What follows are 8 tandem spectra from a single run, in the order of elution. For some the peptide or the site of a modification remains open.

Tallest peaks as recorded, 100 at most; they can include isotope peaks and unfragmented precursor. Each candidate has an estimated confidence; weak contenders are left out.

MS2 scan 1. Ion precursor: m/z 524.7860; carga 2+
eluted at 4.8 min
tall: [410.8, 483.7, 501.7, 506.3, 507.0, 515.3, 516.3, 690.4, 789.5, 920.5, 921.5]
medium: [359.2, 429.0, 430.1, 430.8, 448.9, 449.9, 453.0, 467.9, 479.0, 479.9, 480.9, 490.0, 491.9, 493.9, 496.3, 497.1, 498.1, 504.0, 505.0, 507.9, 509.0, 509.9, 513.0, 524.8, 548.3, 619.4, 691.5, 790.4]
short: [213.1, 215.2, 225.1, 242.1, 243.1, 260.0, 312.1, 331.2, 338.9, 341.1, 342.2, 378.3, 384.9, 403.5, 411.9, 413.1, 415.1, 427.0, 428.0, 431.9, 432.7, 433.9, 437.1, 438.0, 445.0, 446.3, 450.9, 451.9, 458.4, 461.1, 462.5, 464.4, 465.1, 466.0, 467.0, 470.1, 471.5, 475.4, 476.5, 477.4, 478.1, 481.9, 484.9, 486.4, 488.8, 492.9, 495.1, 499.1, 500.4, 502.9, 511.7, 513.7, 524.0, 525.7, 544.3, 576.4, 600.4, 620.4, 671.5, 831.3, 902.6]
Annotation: 378.3 = y3, 548.3 = y5, 619.4 = y6, 690.4 = y7, 789.5 = y8, 920.5 = y9, 359.2 = b3, 600.4 = b6, 831.3 = b8, 243.1 = b2-17, 341.1 = b3-18, 342.2 = b3-17, 515.3 = p-18^2, 620.4 = y6 M+1, 691.5 = y7 M+1, 790.4 = y8 M+1, 921.5 = y9 M+1
Match: KMVAAVAC(cam)AK [confident]
Formula: C44H81N13O12S2
Calculated monoisotopic mass: 1047.5569 Da
Explained intensity: 33%
Specificity: one end was not made by the enzyme
Order not fixed by the main ion series: A9-K10

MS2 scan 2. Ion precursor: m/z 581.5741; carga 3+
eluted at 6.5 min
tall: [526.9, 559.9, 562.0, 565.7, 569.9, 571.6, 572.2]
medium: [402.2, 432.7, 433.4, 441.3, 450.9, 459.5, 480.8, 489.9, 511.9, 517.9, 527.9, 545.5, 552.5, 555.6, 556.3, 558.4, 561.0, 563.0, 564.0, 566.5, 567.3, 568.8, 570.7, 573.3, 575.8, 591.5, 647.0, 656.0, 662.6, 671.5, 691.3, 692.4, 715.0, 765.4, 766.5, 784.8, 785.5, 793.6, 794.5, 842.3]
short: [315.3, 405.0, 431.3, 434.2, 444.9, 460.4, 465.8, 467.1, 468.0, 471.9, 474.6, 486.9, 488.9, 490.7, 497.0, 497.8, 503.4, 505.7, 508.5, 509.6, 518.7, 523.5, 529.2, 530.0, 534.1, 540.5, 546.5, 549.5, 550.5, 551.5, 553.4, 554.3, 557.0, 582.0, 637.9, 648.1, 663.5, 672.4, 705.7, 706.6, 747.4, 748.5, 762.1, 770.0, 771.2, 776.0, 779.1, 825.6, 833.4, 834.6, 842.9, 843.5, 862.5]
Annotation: 489.9 = b7, 490.7 = b7 M+1
Match: GGSSSGGAGSSSEKGGSGSGEG [doubtful]

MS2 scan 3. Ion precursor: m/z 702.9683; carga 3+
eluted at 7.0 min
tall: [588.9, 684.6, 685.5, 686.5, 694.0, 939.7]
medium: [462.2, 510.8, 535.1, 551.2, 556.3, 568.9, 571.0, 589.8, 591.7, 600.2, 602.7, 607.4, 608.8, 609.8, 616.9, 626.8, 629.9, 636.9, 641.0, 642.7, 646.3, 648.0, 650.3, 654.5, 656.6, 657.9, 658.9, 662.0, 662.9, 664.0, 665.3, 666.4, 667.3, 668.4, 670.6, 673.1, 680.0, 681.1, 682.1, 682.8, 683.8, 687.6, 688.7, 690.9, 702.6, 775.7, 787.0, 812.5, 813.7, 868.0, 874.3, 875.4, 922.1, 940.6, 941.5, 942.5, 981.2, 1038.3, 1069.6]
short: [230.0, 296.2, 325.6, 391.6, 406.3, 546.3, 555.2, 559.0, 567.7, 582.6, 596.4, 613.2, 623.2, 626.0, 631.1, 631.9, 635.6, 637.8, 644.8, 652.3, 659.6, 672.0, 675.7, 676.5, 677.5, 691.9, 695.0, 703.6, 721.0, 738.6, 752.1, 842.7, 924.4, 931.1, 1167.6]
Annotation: 406.3 = y3, 812.5 = y6, 941.5 = y7, 1069.6 = y8, 616.9 = y9^2, 667.3 = y10^2, 939.7 = y16^2, 230.0 = b2, 600.2 = b6, 787.0 = b14^2, 510.8 = b10-18^2, 942.5 = y7 M+1
Match: TQPDSASSTYQENYEQMK [confident]
Formula: C87H131N23O36S
Calculated monoisotopic mass: 2105.8848 Da
Explained intensity: 14%
Specificity: one end was not made by the enzyme
Order not fixed by the main ion series: T1-Q2, P3-A6, N13-Y14, Q16-K18

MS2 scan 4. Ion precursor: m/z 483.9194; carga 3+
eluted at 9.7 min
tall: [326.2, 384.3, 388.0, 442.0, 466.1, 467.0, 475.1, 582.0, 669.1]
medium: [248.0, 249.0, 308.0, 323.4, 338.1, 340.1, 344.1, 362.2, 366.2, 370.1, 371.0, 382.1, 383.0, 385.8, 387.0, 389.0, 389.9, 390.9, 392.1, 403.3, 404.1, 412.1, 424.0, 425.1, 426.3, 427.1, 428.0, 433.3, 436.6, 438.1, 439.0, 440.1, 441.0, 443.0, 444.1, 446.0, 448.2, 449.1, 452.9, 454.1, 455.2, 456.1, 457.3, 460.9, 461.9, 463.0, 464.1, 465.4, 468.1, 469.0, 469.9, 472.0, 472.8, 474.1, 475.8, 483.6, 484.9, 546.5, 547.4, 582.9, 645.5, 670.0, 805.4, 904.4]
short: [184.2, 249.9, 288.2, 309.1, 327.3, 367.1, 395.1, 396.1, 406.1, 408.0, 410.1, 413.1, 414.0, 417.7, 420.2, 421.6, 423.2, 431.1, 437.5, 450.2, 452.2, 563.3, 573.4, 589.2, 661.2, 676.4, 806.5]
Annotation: 362.2 = y3, 433.3 = y4, 546.5 = y5, 645.5 = y6, 388.0 = y7^2, 582.0 = y10^2, 669.1 = y11^2, 288.2 = b2, 448.2 = b3, 563.3 = b4, 676.4 = b5, 805.4 = b6, 904.4 = b7, 452.9 = b7^2, 420.2 = a3, 806.5 = b6 M+1
Match: IC(pam)C(cam)DLEVLASKK [fairly confident]
Formula: C61H108N16O20S2
Calculated monoisotopic mass: 1448.7367 Da
Explained intensity: 20%
Order not fixed by the main ion series: S10-K12

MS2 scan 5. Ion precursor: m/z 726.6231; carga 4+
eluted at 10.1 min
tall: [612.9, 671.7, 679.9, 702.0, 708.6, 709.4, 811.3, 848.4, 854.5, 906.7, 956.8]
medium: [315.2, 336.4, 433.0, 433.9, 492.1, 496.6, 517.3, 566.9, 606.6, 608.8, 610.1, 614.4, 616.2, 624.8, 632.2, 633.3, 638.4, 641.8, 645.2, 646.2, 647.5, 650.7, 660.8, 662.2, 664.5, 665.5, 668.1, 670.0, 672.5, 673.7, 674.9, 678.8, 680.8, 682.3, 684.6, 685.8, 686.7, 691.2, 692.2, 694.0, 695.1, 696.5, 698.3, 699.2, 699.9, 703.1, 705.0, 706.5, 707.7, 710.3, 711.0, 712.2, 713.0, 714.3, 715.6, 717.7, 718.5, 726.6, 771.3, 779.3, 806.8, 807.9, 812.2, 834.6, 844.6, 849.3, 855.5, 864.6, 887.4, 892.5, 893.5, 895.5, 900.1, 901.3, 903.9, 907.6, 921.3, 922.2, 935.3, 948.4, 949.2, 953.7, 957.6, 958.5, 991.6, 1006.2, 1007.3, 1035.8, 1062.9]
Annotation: 671.7 = y6, 336.4 = y6^2, 834.6 = y7, 806.8 = y15^2, 956.8 = y18^2, 1006.2 = y19^2, 1062.9 = y20^2, 854.5 = y23^3, 632.2 = b6, 779.3 = b7, 892.5 = b8, 991.6 = b9, 953.7 = b19^2, 672.5 = y6 M+1, 893.5 = b8 M+1
Match: VSGVEC(cam)M(ox)IVANDATVKGGTYYPVTVKK via the M+1 peak [confident]
Formula: C127H208N32O41S2
Calculated monoisotopic mass: 2901.4616 Da
Explained intensity: 18%
Order not fixed by the main ion series: V1-V4, E5-C6, A10-D12, A13-T19, P22-K27

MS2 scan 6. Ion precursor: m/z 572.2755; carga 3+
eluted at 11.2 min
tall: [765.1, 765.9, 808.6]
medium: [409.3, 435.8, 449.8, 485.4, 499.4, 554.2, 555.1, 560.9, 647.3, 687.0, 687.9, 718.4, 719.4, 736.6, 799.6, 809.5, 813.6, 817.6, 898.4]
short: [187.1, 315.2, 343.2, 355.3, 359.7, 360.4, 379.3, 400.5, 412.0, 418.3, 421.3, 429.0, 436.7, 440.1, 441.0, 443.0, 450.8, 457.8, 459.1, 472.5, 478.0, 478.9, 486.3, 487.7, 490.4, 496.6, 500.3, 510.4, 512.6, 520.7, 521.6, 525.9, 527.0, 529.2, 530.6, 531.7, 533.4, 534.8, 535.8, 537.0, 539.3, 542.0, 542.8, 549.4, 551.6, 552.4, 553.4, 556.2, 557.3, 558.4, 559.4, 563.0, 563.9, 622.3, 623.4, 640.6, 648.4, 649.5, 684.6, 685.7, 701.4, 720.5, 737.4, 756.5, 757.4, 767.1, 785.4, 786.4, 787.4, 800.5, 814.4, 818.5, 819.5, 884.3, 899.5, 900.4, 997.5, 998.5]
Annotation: nothing assigned
Match: unknown

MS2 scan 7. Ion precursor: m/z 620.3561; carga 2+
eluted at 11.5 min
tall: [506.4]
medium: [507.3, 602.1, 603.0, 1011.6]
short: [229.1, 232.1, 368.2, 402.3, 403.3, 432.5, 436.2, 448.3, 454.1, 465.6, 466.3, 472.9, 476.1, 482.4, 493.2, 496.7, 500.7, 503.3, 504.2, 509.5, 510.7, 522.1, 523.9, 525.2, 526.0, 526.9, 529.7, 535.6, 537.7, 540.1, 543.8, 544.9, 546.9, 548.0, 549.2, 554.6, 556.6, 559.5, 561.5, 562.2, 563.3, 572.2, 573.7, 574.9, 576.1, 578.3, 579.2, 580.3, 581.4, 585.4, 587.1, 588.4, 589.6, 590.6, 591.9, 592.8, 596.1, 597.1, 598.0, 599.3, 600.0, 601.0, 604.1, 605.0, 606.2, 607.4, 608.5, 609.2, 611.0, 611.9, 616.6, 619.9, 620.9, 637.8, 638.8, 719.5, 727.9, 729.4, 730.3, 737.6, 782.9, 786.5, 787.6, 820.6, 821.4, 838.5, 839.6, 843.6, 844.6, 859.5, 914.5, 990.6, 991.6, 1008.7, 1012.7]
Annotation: 232.1 = y2, 402.3 = y4, 503.3 = y5, 1011.6 = y11, 506.4 = y11^2, 403.3 = y4 M+1, 504.2 = y5 M+1, 1012.7 = y11 M+1
Match: EVPAGGIITGIGR [confident]
Formula: C54H94N16O17
Calculated monoisotopic mass: 1238.6983 Da
Explained intensity: 48%
Specificity: one end was not made by the enzyme
Order not fixed by the main ion series: E1-V2, P3-I8, G10-I11, G12-R13

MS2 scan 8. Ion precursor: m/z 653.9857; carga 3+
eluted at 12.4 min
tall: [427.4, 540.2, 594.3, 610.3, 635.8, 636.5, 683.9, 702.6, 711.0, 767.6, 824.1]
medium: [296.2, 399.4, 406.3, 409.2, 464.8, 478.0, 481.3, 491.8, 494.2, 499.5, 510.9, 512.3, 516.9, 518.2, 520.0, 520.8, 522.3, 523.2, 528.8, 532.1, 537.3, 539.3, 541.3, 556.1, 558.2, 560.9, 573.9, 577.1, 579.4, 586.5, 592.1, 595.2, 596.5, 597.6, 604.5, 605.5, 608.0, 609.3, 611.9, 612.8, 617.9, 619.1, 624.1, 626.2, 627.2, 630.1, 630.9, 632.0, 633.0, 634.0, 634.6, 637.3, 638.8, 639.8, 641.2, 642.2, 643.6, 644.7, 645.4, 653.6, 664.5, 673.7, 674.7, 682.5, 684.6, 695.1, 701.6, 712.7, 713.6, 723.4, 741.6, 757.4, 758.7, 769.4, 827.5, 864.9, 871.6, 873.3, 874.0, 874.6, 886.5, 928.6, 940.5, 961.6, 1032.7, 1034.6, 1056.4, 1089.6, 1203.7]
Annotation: 406.3 = y3, 537.3 = y4, 594.3 = y5, 757.4 = y6, 928.6 = y8, 464.8 = y8^2, 1056.4 = y10, 528.8 = y10^2, 610.3 = y11^2, 682.5 = y13^2, 711.0 = y14^2, 767.6 = y15^2, 824.1 = y16^2, 427.4 = b4, 741.6 = b8, 961.6 = b10, 481.3 = b10^2, 1032.7 = b11, 516.9 = b11^2, 1089.6 = b12, 1203.7 = b13, 683.9 = b14^2, 712.7 = b15^2, 579.4 = b6-18, 636.5 = b7-18, 886.5 = b9-18, 399.4 = a4, 595.2 = y5 M+1, 637.3 = b7-18 M+1
Match: ITVIIGGSYGAGNYGMC(pam)GR [leaning]

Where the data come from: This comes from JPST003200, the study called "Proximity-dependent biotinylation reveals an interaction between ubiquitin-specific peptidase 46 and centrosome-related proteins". Organism of origin: Mus musculus. The study maps the protein neighbourhood of the deubiquitinase USP46 by proximity-dependent biotinylation (BioID). Neuro2a cells with a knock-in of wild-type or ΔK92 USP46 fused to the BirA(R118G) biotin ligase were treated with biotin. Biotinylated proteins were pulled down with streptavidin and compared with those from intact Neuro2a cells. Protease used: trypsin. MS2 resolution: low (0.5 m/z tolerance).